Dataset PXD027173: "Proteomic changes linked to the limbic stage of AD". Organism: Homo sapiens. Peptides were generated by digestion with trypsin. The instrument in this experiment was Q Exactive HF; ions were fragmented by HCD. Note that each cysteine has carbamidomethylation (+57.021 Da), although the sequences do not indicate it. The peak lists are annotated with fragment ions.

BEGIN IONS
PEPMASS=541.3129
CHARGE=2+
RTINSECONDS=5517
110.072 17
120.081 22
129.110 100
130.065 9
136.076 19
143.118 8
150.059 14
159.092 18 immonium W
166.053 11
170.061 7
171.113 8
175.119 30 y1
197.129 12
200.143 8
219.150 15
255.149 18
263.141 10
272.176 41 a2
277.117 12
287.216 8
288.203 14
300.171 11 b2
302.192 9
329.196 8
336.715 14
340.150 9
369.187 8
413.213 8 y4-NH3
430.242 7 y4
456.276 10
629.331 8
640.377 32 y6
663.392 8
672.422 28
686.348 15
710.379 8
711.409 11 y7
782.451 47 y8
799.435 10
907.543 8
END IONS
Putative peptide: WIAAPLPGTR
Assignment confidence: 0.99
Competing matches: none
Chemical formula: C51H80N14O12
Calculated mass: 1080.6080 Da
Error: +3.0 ppm
Explained intensity: 31%
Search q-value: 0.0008
Neutral mass: 1080.611 Da
Order taken from the database: W1-I2, P5-L6, P7-T9